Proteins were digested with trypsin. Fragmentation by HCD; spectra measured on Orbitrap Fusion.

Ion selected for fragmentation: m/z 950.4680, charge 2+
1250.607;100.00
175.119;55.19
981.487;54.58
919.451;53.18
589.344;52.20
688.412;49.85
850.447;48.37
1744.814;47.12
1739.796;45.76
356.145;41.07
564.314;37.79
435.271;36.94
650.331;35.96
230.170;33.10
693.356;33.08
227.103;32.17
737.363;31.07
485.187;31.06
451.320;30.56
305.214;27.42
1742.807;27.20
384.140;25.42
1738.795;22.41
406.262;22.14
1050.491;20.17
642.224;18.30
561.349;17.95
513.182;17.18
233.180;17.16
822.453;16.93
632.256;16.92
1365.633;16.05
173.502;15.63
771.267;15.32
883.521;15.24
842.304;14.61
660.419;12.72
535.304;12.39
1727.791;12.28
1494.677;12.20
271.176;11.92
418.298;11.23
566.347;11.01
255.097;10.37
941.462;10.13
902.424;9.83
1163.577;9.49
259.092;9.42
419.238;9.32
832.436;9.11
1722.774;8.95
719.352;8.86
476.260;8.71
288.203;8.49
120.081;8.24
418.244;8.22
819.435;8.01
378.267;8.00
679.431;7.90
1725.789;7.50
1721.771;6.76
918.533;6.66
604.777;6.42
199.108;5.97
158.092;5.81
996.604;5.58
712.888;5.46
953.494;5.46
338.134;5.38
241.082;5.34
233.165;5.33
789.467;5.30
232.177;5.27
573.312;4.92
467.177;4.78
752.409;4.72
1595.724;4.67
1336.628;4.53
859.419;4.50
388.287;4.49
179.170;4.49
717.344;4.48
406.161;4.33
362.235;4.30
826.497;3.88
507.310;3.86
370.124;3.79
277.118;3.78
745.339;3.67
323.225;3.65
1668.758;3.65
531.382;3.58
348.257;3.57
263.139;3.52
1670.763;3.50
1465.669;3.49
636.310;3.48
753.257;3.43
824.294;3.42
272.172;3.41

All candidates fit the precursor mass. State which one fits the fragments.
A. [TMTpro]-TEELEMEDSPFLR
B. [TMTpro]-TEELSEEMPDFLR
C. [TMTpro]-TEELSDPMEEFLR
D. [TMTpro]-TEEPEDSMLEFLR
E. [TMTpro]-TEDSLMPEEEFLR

E, sequence [TMTpro]-TEDSLMPEEEFLR.

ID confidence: confident
Peak identities:
120.081	immonium F
158.092	y1-17
175.119	y1
199.108	internal PE-28
227.103	internal PE
241.082	internal EE-18
259.092	internal EE
271.176	y2-17
277.118	internal EF
288.203	y2
305.214	tag ion
338.134	internal PEE-18
356.145	internal PEE
378.267	a1
406.161	internal EEF
406.262	b1
418.244	y3-17
435.271	y3
485.187	internal PEEE
507.310	a2
535.304	b2
564.314	y4
632.256	internal PEEEF
650.331	b3
693.356	y5
719.352	b4-18
737.363	b4
745.339	internal PEEEFL
822.453	a5
832.436	b5-18
850.447	b5
902.424	y7-17
919.451	y7
941.462	precursor-18^2
953.494	a6
981.487	b6
1050.491	y8
1163.577	y9
1250.607	y10
1336.628	b9
1365.633	y11
1465.669	b10
1494.677	y12